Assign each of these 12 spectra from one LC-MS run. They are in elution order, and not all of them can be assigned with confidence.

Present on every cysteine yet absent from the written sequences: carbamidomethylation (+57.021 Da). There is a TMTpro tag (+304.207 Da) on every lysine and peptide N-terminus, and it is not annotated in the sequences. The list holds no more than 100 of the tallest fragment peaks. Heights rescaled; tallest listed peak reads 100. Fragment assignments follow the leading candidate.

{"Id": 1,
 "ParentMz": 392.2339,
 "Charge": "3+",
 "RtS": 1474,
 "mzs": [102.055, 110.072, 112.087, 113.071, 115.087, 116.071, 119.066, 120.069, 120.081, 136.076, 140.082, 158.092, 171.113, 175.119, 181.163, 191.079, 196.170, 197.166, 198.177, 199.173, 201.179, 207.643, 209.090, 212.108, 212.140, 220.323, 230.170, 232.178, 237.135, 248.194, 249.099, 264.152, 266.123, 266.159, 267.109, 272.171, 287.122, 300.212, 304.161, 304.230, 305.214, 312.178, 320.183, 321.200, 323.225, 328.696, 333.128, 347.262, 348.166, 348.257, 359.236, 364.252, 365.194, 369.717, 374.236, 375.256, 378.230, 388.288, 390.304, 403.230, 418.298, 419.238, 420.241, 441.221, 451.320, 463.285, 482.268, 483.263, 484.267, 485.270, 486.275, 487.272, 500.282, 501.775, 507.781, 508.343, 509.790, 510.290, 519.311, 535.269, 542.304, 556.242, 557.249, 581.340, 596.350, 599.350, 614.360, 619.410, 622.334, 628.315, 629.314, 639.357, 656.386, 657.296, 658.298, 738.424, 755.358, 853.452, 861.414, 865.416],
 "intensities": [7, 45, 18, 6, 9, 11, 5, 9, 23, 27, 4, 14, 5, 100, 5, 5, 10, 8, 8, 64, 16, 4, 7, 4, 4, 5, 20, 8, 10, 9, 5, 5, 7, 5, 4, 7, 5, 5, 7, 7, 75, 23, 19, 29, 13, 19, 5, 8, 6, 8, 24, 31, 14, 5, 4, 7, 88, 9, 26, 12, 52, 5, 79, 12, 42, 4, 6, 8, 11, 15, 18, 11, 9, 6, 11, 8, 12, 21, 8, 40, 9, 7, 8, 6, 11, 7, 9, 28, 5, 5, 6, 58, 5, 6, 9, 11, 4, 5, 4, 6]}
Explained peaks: 102.06: immonium E | 112.09: immonium R-NH3 | 158.09: y1-NH3 | 175.12: y1 | 304.16: y2 | 305.21: intact tag | 320.18: y5-NH3²⁺ | 328.70: y5²⁺ | 369.72: y6-NH3²⁺ | 378.23: y6²⁺ | 403.23: y3 | 420.24: b1 | 519.31: b2 | 542.30: y4-NH3 | 639.36: y5-NH3 | 656.39: y5 | 738.42: y6-NH3
Likeliest peptide: DVPRVER, probability 0.65

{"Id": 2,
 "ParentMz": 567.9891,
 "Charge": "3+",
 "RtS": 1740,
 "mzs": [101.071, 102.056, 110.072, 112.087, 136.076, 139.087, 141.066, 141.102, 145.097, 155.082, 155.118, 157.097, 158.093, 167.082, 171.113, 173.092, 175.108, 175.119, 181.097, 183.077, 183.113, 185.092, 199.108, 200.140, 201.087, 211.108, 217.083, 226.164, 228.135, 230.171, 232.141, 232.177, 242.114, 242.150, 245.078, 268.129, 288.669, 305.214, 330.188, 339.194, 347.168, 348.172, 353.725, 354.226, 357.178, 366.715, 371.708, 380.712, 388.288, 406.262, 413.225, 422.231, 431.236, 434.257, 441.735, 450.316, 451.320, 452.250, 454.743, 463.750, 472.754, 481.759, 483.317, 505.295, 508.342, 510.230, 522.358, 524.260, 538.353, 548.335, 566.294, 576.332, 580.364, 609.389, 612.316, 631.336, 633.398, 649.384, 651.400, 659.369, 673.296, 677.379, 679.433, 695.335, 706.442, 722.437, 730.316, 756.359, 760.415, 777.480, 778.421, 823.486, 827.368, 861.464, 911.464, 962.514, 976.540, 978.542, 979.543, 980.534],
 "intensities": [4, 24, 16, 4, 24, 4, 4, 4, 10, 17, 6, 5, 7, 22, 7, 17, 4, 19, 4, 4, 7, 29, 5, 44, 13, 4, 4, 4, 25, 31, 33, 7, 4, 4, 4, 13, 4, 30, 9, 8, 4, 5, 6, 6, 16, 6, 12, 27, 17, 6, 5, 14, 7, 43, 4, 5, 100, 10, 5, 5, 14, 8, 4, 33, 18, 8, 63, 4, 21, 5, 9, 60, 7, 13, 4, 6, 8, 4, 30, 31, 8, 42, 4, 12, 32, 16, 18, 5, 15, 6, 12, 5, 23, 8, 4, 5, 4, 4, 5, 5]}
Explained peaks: 102.06: immonium E | 226.16: y1²⁺ | 305.21: intact tag | 406.26: a1 | 434.26: b1 | 451.32: y1 | 505.30: b2 | 522.36: y2 | 548.34: a3 | 576.33: b3 | 649.38: a4 | 651.40: y3 | 659.37: b4-H2O | 677.38: b4 | 722.44: y4 | 760.42: b5-H2O | 778.42: b5 | 823.49: y5 | 861.46: b6-H2O | 962.51: b7-H2O
Likeliest peptide: EAATTTTAEAK, probability 0.99
Taxon: Arabidopsis thaliana

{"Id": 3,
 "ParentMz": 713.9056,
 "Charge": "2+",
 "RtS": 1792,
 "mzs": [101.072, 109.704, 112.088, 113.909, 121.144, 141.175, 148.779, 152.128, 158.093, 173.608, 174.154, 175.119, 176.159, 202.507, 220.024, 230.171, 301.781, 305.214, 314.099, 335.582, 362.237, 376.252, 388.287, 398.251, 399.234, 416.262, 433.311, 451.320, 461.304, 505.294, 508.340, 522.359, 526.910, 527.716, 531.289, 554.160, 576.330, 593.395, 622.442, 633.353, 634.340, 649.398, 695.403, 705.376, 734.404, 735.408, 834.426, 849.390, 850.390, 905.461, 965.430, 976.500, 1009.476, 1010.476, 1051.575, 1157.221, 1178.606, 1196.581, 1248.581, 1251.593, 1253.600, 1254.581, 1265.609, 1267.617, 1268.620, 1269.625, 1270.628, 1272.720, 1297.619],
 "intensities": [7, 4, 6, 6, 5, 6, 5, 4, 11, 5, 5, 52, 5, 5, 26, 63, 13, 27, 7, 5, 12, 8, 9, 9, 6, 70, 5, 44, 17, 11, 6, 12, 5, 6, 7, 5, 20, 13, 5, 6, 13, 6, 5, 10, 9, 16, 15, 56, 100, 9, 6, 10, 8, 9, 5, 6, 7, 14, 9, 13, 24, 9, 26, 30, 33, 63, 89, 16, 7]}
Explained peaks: 305.21: intact tag | 376.25: b1 | 433.31: y1-H2O | 451.32: y1 | 505.29: b2 | 522.36: y2 | 593.40: y3 | 634.34: b3 | 705.38: b4 | 834.43: b5 | 905.46: b6 | 976.50: b7 | 1051.58: y7
Likeliest peptide: AEEAEAAK, probability 0.90

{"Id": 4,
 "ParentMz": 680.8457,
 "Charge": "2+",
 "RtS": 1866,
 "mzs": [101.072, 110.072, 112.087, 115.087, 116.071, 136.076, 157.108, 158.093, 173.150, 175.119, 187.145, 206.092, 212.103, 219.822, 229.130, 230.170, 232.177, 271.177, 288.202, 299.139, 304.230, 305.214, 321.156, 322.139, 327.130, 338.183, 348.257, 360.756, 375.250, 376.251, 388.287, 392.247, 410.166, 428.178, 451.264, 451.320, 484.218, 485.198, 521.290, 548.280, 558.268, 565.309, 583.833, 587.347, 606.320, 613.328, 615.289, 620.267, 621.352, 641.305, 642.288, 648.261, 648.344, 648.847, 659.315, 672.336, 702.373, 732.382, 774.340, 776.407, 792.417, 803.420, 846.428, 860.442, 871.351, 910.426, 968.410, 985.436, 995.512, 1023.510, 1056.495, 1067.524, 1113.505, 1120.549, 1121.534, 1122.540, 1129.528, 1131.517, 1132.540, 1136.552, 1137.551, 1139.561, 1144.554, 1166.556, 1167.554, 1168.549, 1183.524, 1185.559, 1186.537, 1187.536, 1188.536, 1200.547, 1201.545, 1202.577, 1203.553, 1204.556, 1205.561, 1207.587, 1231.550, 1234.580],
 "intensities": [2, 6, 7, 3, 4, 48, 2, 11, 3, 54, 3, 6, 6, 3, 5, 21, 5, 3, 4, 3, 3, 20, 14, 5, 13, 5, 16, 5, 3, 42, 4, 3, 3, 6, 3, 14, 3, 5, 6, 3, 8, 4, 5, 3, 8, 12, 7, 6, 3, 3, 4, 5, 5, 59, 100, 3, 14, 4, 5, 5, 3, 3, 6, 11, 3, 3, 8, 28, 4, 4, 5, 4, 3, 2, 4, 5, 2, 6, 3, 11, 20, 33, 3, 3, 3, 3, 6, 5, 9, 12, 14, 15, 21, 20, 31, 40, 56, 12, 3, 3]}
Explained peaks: 101.07: immonium Q | 112.09: immonium R-NH3 | 136.08: immonium Y | 157.11: y1-H2O | 158.09: y1-NH3 | 175.12: y1 | 271.18: y2-NH3 | 288.20: y2 | 305.21: intact tag | 392.25: b1 | 451.26: y3 | 521.29: b2 | 548.28: y4-NH3 | 565.31: y4 | 621.35: a3 | 648.34: y5-CH4SO | 648.85: precursor-CH4SO²⁺ | 672.34: precursor-NH3²⁺ | 732.38: b4-CH4SO | 776.41: y6-CH4SO | 846.43: b5-CH4SO | 910.43: b5
Likeliest peptide: SEQM(ox)NYLR, probability 0.80

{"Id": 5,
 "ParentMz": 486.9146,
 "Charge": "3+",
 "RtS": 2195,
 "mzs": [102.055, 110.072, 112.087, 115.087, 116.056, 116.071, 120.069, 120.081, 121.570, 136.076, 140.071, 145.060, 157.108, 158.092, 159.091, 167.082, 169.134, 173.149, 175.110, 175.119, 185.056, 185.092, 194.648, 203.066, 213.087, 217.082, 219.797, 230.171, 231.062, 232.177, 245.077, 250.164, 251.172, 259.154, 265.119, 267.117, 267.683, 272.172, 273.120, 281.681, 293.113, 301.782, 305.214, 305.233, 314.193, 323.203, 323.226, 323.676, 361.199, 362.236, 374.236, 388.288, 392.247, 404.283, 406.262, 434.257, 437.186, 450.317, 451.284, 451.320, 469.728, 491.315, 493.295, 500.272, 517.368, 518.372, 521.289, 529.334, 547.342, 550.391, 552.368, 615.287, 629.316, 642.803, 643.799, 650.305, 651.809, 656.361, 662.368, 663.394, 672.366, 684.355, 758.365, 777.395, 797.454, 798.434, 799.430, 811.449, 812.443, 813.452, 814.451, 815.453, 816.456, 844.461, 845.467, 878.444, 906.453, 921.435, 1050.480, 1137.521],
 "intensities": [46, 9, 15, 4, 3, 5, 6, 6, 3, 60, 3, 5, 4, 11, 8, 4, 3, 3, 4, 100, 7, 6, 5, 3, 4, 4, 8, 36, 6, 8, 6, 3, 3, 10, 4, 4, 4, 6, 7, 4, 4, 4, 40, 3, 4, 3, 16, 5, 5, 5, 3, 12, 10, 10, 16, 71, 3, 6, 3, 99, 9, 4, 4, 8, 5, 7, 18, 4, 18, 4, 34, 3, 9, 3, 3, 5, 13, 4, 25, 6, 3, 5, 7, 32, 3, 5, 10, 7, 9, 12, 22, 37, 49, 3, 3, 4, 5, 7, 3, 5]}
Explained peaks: 102.06: immonium E | 112.09: immonium R-NH3 | 136.08: immonium Y | 157.11: y1-H2O | 158.09: y1-NH3 | 159.09: immonium W | 175.12: y1 | 259.15: y3²⁺ | 305.21: intact tag | 314.19: y2-NH3 | 323.68: y4²⁺ | 392.25: b1 | 469.73: y6²⁺ | 493.30: a2 | 500.27: y3-NH3 | 521.29: b2 | 629.32: y4-NH3 | 656.36: a3 | 684.36: b3 | 758.37: y5-NH3
Likeliest peptide: SEYEEWRR, probability 0.90

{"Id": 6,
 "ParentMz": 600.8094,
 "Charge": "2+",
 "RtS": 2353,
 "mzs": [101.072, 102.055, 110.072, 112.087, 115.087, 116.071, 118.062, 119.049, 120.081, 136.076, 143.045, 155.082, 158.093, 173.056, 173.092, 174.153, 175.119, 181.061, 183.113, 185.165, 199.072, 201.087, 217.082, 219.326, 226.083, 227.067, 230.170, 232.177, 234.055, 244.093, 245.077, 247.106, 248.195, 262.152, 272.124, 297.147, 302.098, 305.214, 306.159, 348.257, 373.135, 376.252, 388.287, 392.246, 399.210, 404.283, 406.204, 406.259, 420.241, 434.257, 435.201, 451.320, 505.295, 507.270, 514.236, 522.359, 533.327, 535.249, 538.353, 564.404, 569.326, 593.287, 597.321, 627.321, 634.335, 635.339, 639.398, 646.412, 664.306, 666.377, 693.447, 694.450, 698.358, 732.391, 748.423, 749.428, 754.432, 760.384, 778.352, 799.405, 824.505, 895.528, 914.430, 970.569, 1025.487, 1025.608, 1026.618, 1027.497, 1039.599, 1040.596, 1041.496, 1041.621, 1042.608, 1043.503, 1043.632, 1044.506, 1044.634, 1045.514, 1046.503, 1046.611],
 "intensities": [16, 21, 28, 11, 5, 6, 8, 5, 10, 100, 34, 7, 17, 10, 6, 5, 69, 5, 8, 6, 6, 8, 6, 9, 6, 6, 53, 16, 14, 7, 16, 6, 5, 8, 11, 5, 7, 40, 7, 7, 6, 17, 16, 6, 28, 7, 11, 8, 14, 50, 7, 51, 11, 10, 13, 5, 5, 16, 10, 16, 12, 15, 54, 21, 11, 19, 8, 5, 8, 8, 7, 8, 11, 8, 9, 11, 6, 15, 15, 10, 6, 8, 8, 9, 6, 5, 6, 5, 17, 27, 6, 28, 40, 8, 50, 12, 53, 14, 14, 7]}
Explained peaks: 102.06: immonium E | 112.09: immonium R-NH3 | 120.08: immonium F | 158.09: y1-NH3 | 175.12: y1 | 262.15: y2 | 305.21: intact tag | 404.28: b1 | 406.20: y4 | 535.25: y5 | 666.38: b3
Likeliest peptide: VFDESGSR, probability 0.55
Likely co-fragmented peptide: EYYQDTALDSHR (3+), giving 399.21: y3 | 514.24: y4 | 597.32: b2 | 627.32: y5 | 698.36: y6 | 760.38: b3 | 799.41: y7 | 914.43: y8

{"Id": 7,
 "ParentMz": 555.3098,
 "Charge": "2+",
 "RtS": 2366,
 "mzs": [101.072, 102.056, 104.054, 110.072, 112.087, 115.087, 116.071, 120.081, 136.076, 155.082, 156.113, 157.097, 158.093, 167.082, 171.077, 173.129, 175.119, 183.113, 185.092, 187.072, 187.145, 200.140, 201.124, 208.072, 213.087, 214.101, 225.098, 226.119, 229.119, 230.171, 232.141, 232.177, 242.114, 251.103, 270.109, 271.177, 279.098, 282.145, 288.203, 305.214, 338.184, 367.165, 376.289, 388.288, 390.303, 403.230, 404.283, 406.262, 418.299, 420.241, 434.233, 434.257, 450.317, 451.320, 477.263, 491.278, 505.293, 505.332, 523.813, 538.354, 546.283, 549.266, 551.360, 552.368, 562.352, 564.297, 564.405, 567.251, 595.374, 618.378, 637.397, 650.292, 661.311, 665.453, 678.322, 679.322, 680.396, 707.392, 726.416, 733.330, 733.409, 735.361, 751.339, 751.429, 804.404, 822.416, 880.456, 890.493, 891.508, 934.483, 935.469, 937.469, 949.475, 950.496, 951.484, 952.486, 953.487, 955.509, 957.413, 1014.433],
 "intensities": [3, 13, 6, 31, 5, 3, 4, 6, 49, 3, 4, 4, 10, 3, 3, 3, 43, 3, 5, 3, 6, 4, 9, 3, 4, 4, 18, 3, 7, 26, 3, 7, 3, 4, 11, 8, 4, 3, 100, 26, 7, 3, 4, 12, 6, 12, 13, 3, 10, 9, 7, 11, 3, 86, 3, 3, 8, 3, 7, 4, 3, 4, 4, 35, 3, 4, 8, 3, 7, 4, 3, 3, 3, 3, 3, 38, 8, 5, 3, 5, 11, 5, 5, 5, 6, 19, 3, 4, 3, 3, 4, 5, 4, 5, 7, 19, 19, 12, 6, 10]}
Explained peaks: 112.09: immonium R-NH3 | 158.09: y1-NH3 | 175.12: y1 | 271.18: y2-NH3 | 288.20: y2 | 305.21: intact tag | 390.30: a1 | 403.23: y3 | 418.30: b1 | 505.33: b2 | 707.39: b4 | 804.40: b5-H2O | 822.42: b5
Likeliest peptide: ISSDDLR, probability 0.30

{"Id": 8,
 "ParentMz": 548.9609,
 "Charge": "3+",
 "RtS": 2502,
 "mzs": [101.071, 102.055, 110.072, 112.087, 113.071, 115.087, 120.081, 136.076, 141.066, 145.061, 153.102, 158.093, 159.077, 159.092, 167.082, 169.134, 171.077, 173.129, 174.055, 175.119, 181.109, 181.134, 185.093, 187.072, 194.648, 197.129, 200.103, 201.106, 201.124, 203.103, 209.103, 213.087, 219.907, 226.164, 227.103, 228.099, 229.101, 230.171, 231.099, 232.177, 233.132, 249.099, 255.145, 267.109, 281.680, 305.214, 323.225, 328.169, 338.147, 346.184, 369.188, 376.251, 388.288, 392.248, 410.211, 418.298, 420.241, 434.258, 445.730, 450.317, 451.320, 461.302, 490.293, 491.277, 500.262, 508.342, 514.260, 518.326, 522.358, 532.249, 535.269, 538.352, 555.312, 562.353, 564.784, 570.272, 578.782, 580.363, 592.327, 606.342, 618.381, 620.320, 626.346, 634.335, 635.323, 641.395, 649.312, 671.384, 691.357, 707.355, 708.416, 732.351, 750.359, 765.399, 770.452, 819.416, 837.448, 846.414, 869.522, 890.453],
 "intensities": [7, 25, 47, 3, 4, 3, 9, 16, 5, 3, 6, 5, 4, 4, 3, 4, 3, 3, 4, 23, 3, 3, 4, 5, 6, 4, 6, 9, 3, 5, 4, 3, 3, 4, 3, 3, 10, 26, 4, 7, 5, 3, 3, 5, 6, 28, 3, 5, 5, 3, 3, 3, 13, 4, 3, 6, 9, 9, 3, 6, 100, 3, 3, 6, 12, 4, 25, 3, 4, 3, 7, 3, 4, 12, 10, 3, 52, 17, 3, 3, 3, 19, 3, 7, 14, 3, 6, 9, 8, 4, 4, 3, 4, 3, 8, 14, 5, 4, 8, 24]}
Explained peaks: none
Likeliest peptide: no confident match

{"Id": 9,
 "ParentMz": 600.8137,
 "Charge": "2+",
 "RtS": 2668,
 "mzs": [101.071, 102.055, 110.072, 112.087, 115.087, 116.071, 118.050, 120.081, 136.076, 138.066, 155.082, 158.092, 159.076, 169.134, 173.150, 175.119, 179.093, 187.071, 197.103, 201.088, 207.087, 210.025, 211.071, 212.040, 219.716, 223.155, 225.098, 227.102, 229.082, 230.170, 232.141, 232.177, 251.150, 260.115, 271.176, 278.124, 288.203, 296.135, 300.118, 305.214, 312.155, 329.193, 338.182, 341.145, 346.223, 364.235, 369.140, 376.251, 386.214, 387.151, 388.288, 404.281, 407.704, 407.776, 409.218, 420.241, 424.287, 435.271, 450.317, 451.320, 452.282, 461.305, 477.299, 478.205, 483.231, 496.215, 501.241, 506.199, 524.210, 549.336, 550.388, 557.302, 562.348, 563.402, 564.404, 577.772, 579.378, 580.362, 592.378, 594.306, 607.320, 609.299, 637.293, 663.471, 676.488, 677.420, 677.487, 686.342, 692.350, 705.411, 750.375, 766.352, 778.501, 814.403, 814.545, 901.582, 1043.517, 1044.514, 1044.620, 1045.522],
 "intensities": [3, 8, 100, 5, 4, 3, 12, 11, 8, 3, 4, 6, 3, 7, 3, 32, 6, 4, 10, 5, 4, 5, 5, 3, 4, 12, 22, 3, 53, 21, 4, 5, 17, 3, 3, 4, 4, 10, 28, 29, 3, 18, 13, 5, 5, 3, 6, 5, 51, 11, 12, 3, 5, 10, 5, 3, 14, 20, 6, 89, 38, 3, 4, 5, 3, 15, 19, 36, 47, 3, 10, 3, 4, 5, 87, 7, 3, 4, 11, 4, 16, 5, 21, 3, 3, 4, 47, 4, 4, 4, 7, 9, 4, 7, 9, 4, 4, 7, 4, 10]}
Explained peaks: 112.09: immonium R-NH3 | 120.08: immonium F | 158.09: y1-NH3 | 175.12: y1 | 271.18: y2-NH3 | 288.20: y2 | 305.21: intact tag | 435.27: y3 | 594.31: b3 | 607.32: y5 | 766.35: b5
Likeliest peptide: SSDGDFLR, probability 0.35

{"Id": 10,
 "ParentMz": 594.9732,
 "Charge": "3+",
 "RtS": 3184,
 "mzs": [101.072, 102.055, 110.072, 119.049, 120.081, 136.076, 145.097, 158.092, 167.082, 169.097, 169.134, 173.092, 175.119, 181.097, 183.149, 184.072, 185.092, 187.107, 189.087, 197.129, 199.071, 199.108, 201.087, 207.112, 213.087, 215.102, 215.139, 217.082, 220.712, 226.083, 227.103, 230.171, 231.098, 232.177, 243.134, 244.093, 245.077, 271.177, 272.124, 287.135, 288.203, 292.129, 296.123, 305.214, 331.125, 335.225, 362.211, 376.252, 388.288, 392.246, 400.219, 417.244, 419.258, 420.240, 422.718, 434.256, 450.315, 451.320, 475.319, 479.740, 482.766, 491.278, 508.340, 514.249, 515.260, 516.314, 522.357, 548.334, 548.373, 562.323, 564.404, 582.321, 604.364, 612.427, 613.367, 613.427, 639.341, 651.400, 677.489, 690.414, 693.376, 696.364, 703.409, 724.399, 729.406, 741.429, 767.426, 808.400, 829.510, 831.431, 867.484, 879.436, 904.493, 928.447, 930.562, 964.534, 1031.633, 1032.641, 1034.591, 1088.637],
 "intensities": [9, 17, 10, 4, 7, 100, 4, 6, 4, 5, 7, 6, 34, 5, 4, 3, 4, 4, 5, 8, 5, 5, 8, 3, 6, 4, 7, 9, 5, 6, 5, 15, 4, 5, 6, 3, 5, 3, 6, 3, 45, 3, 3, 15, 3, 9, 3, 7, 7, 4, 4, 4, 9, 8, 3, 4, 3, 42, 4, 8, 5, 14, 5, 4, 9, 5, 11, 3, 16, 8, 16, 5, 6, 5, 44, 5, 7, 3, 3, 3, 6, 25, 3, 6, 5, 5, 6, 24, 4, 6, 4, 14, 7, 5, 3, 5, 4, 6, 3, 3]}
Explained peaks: 101.07: immonium Q | 102.06: immonium E | 136.08: immonium Y | 158.09: y1-NH3 | 175.12: y1 | 287.14: y2-NH3 | 305.21: intact tag | 362.21: y6-H2O²⁺ | 392.25: b1 | 400.22: y3-NH3 | 417.24: y3 | 516.31: y4 | 613.37: y5 | 693.38: b4 | 724.40: y6-NH3 | 741.43: y6 | 808.40: b5 | 879.44: b6 | 904.49: y7
Likeliest peptide: SSDVDAYQPVLER, probability 0.90
Taxon: Arabidopsis thaliana

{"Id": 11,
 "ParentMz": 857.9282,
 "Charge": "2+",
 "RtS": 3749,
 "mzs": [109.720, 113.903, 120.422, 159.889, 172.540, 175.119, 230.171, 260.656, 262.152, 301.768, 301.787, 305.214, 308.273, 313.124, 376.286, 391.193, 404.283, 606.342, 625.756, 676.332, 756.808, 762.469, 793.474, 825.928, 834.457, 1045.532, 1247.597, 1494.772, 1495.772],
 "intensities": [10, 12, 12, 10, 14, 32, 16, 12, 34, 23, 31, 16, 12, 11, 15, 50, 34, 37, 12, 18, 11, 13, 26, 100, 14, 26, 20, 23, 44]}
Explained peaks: none
Likeliest peptide: no reliable match

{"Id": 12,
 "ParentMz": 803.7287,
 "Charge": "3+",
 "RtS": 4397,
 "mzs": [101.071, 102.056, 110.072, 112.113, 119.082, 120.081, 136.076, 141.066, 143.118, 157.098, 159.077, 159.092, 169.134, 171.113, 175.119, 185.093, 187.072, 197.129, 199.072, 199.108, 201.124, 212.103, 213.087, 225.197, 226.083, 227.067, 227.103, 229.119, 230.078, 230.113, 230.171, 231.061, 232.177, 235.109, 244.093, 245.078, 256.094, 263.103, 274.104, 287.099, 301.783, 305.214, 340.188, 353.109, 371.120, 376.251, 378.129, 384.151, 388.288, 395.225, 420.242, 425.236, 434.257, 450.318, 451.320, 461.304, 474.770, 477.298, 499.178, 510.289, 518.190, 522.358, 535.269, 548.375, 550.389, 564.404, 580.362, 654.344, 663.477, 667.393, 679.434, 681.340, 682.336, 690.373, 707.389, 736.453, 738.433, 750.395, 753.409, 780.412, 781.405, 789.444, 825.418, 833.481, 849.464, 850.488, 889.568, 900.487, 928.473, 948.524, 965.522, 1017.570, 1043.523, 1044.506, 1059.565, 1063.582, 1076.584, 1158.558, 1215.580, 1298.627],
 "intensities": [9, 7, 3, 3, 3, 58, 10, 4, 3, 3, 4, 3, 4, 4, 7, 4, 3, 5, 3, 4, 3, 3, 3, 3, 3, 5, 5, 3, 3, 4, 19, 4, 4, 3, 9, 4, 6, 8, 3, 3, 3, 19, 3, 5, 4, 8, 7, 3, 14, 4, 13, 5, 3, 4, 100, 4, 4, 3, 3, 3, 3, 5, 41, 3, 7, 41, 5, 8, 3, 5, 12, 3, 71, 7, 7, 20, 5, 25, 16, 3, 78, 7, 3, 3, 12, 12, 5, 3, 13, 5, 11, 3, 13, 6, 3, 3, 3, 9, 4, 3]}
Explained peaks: 101.07: immonium Q | 120.08: immonium F | 141.07: int GT-H2O | 159.08: int GT | 201.12: int DL-CO | 212.10: int TQ-H2O | 229.12: int DL | 230.08: int DN | 230.11: int TQ | 231.06: int DD | 235.11: int DF-CO | 244.09: int QD | 256.09: int DGT-H2O | 263.10: int DF | 274.10: int DGT | 287.10: int DNG | 305.21: intact tag | 378.13: int FDD | 420.24: b1 | 451.32: y1 | 535.27: b2 | 564.40: y2 | 654.34: a3 | 679.43: y3 | 682.34: b3 | 736.45: y4 | 753.41: a4 | 781.41: b4 | 850.49: y5 | 928.47: b5 | 965.52: y6
Likeliest peptide: DDFVFDDGTQDNGDLK, probability 0.99

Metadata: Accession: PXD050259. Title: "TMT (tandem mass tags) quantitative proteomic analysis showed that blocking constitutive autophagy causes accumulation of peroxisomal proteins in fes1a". Sample origin: Arabidopsis thaliana. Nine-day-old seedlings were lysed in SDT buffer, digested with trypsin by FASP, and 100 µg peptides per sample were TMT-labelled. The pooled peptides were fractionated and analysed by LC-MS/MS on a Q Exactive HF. Experimental condition: material: seedlings; medium: MS solid medium. Digested with trypsin. Setup: Q Exactive HF, HCD.